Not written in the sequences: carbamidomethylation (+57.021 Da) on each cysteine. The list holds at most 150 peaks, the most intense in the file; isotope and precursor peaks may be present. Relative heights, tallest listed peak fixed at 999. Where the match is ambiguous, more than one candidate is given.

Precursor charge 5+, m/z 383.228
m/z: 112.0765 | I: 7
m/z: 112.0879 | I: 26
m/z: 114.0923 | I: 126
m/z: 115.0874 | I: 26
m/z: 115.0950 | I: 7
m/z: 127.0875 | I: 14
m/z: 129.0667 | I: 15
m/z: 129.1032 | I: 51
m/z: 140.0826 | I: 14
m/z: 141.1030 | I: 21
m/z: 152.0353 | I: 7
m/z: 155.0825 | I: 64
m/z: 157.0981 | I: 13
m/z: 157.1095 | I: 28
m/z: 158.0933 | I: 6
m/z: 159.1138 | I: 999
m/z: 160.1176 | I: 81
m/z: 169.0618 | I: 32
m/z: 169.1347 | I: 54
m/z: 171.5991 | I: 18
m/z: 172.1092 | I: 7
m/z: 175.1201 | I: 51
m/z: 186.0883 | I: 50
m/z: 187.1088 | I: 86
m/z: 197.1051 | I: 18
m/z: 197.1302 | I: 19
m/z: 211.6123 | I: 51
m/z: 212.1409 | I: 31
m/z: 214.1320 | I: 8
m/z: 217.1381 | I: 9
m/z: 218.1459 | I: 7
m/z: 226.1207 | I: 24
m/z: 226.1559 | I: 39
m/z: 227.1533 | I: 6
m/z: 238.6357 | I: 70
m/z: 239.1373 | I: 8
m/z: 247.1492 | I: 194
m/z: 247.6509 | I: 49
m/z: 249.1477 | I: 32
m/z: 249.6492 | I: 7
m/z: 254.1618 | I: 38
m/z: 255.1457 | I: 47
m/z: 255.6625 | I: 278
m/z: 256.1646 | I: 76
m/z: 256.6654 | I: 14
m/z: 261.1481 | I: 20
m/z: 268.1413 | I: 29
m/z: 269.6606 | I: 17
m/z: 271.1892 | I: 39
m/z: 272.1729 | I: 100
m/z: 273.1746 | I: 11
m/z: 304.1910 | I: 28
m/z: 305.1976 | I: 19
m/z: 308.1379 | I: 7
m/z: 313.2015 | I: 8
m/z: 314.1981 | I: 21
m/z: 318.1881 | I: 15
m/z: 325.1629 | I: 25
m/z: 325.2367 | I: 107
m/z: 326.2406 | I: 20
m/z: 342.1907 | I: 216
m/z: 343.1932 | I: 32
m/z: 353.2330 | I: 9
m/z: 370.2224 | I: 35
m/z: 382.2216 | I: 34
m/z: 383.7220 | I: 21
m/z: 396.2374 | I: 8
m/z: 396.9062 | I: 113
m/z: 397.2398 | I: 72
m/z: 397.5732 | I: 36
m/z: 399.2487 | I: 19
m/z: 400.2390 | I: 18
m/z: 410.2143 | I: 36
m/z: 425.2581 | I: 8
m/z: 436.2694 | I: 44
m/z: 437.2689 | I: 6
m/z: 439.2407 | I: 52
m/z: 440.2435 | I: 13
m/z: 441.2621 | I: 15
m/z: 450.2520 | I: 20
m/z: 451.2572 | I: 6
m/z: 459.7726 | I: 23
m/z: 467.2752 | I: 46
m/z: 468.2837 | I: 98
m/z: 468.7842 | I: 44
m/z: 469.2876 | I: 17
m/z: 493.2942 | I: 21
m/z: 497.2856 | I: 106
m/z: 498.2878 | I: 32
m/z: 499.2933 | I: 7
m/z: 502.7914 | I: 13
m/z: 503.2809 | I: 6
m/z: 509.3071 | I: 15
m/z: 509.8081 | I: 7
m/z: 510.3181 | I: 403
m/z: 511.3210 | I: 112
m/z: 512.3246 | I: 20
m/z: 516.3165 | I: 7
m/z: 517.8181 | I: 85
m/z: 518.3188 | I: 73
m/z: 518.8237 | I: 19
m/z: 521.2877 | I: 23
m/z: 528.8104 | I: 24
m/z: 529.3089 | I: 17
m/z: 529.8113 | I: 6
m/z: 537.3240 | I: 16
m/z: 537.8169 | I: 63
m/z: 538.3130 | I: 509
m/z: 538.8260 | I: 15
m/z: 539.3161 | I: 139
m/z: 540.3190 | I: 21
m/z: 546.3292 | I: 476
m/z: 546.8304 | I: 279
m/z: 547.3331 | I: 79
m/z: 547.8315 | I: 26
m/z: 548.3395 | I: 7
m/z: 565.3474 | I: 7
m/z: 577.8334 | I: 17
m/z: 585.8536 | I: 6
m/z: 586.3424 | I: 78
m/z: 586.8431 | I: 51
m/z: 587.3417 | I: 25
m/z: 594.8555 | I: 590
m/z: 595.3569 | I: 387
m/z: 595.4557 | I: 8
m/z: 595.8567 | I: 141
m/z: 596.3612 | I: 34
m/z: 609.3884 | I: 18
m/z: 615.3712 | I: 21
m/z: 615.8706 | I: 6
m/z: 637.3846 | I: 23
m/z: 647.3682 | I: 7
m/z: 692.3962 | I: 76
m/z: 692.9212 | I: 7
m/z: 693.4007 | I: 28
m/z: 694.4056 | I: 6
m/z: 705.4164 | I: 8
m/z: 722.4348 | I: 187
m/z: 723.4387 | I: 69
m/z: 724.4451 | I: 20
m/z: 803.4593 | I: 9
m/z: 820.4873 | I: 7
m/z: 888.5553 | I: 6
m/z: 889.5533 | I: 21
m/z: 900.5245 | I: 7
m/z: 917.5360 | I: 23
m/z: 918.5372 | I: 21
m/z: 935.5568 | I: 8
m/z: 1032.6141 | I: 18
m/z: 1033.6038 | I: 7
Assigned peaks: 175.1201 y1, 272.1729 y2, 497.2856 y4, 249.1477 y4++, 722.4348 y6, 935.5568 y8, 468.2837 y8++, 517.8181 y9++, 546.3292 y10++, 594.8555 y11++, 396.9062 y11+++, 692.9212 y13++, 187.1088 b2, 157.1095 y1-H2O, 158.0933 y1-NH3, 254.1618 y2-H2O, 255.1457 y2-NH3, 382.2216 y3-H2O, 459.7726 y8-NH3++, 509.3071 y9-NH3++, 537.8169 y10-NH3++, 586.3424 y11-NH3++, 226.1207 b3-H2O, 803.4593 b8-H2O, 159.1138 a2, 127.0875 internal PG-CO, 129.1032 internal VG-CO, 155.0825 internal PG, 157.0981 internal VG, 169.1347 internal PV-CO, 186.0883 internal GQ, 197.1302 internal PV, 214.1320 internal GR, 226.1559 internal PK, 313.2015 internal VGR, 342.1907 internal GQR, 353.2330 internal RPV, 370.2224 internal GVGR, 439.2407 internal GQRP, 441.2621 internal VGQR, 467.2752 internal PGVGR, 112.0879 imm(R-NH3), 160.1176 a2 13C, 249.6492 y4++ 13C, 273.1746 y2 13C, 343.1932 internal GQR 13C, 397.2398 y11+++ 13C, 397.5732 y11+++ 13C2, 440.2435 internal GQRP 13C, 468.7842 y8++ 13C, 469.2876 y8++ 13C2, 498.2878 y4 13C, 499.2933 y4 13C2, 509.8081 y9-NH3++ 13C, 518.3188 y9++ 13C, 518.8237 y9++ 13C2, 546.8304 y10++ 13C, 547.3331 y10++ 13C2, 547.8315 y10++ 13C3, 586.8431 y11-NH3++ 13C, 587.3417 y11-NH3++ 13C2, 595.3569 y11++ 13C, 595.8567 y11++ 13C2, 596.3612 y11++ 13C3, 723.4387 y6 13C, 724.4451 y6 13C2
Putative peptide: SVGQRPVPGVGRPKPQPR
ID confidence: 99%
Formula: C83H142N30O22
Theoretical neutral mass: 1911.0915 Da
Share of listed intensity explained: 63%
Order not shown by the fragments: S1-V2, G3-R5, P6-V7, G11-R12, P13-K14, P15-Q16

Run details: Sample organism: Homo sapiens. The sample was digested using trypsin. Peptide fragmentation: HCD.